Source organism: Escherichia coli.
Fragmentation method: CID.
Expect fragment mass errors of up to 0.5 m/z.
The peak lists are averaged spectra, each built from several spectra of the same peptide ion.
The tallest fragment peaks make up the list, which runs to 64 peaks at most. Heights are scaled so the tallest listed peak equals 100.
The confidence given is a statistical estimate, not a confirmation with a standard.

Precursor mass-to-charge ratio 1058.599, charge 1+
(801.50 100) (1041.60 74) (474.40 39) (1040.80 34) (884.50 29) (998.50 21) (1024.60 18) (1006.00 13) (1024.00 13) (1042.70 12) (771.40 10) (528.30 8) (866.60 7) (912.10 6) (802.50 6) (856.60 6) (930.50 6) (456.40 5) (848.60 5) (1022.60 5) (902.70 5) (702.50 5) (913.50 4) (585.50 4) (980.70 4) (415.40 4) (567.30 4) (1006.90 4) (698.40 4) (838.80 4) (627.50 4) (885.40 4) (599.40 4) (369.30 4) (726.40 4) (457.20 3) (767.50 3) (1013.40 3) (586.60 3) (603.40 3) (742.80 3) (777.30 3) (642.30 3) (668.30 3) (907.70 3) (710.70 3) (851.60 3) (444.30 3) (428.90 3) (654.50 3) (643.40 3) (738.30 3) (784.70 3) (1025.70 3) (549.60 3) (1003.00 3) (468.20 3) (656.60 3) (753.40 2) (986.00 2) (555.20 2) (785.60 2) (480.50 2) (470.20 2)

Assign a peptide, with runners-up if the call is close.
KEVVEWLR, probability 99%

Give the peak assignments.
801.50 = y6 | 1041.60 = precursor-NH3 | 474.40 = y3 | 1040.80 = precursor-H2O | 884.50 = b7 | 771.40 = b6 | 802.50 = y6 iso1 | 885.40 = b7 iso1

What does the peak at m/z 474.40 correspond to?
The signal at m/z 474.40 corresponds to y3, namely the last 3 residues (WLR), charge 1+.

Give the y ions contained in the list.
y3 and y6.